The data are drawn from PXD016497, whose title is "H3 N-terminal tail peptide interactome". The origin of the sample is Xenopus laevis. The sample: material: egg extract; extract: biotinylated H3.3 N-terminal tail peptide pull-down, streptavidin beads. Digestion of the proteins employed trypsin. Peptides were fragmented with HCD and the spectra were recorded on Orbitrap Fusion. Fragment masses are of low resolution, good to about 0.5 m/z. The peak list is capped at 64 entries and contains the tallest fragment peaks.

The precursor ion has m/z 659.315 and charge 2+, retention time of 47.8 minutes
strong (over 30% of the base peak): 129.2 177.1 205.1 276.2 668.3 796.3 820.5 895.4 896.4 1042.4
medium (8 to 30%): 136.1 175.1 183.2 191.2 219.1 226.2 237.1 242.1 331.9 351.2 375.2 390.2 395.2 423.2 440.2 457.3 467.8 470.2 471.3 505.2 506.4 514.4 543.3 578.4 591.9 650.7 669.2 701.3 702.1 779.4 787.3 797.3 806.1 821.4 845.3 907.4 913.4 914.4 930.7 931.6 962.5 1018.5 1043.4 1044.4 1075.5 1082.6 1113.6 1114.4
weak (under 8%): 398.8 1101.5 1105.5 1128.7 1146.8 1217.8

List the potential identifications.
GFAFVQYSNER (0.99)

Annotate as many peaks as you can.
136.1 is Imm-Y, 175.1 is y_1, 177.1 is a_2, 205.1 is b_2, 276.2 is b_3, 395.2 is a_4, 398.8 is y_6^2, 423.2 is b_4, 505.2 is y_4, 668.3 is y_5, 669.2 is y_5 M+1, 796.3 is y_6, 797.3 is y_6 M+1, 895.4 is y_7, 896.4 is y_7 M+1, 1042.4 is y_8, 1043.4 is y_8 M+1, 1113.6 is y_9

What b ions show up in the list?
b2, b3 and b4.

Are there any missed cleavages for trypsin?
It has none.